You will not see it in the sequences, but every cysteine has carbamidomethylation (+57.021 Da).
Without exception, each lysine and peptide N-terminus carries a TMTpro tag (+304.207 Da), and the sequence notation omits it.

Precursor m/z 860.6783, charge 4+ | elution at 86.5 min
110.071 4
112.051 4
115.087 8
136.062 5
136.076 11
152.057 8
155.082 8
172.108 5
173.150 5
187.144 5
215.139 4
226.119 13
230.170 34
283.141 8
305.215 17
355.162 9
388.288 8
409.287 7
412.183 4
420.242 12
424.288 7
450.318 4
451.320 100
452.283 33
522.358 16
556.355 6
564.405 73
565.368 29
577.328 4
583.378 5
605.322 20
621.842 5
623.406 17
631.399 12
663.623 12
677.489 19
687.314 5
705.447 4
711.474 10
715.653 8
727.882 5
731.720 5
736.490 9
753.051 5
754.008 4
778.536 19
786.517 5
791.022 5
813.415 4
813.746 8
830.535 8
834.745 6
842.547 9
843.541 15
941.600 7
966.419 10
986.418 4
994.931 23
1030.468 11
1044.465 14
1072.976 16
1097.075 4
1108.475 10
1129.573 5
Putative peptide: DGQPCMDHDRQTGEGVGPQEYTLLK, secure
Modifications: only the fixed ones | Formula: C133[13C]14H233N37[15N]4O49S2 | Theoretical neutral mass: 3438.6793 Da | Precursor error: +1.4 ppm | Share of listed intensity explained: 56% | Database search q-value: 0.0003 | Protein match: Leucine--tRNA ligase, cytoplasmic (LARS1, Q9P2J5) | Position in protein: 244-268 | Measured neutral mass: 3438.684 Da
Assignments: y1 451.320 | y2 564.405 | y3 677.489 | y4 778.536 | y5 941.600 | b1 420.242 | b3 605.322 | b7 1108.475 | b14 2+ 966.419 | b15 2+ 994.931 | b15 3+ 663.623 | b16 2+ 1044.465 | b17 2+ 1072.976 | b17 3+ 715.653 | b15-NH3 2+ 986.418 | a3 577.328 | int. GP 155.082 | int. TL-CO 187.144 | int. TL 215.139 | int. QP 226.119 | int. GQP 283.141 | int. PQE 355.162 | int. GPQE 412.183 | immonium H 110.071 | immonium Y 136.076 | intact tag 305.215

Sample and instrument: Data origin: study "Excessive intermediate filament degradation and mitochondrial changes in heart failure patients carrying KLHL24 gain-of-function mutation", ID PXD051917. Sample from Homo sapiens. The study asks how a gain-of-function mutation in the ubiquitin ligase adaptor KLHL24 causes heart failure. It compares patient-derived induced pluripotent stem cell cardiomyocytes carrying the mutation with gene-repaired isogenic controls by TMT proteomics, and patient left ventricle tissue with control tissue by label-free proteomics. Cardiomyocytes were lysed in SDS, reduced, alkylated, digested with trypsin, labelled with TMTpro, pooled and split into 20 high-pH fractions. FFPE heart tissue was digested label-free. Both were run on nanoLC C18 with Orbitrap Exploris 480 DDA. Digestion enzyme: trypsin. The spectra come from Orbitrap Exploris 480, and fragmentation was by HCD.